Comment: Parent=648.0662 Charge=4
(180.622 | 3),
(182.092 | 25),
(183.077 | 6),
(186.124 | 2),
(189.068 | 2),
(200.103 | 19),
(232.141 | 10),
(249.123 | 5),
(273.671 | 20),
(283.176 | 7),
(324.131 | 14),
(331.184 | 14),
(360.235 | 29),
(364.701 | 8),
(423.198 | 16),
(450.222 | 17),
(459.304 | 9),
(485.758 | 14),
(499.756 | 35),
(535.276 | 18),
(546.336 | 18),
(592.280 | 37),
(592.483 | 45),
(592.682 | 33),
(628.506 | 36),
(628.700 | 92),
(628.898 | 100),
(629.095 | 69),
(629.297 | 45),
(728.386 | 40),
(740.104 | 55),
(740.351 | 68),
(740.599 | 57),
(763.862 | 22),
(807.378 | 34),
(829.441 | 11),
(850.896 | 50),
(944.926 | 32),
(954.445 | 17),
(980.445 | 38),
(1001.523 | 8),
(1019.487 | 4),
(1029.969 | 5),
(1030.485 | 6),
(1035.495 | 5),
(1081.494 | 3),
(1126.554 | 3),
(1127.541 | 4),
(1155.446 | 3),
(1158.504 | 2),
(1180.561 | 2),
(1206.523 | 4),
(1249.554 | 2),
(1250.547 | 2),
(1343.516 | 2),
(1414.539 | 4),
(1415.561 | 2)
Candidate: EGHVPGAAHSEGSQIMTATPPQTSAK (0.60)
Observed mass: 2588.236 Da
Fragment annotation: b3 324.131, y7++ 364.701, b4 423.198, y7 728.386, y8 829.441, y10 1001.523, b21-H2O++ 1019.487, y21++ 1035.495

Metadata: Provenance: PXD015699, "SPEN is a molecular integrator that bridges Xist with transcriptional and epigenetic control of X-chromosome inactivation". The specimen is from Mus musculus. Sample conditions: material: nuclear extract; extract: GFP-trap immunoprecipitate. The enzyme used for digestion was trypsin. Spectra were acquired by HCD fragmentation; the instrument was Q Exactive HF-X.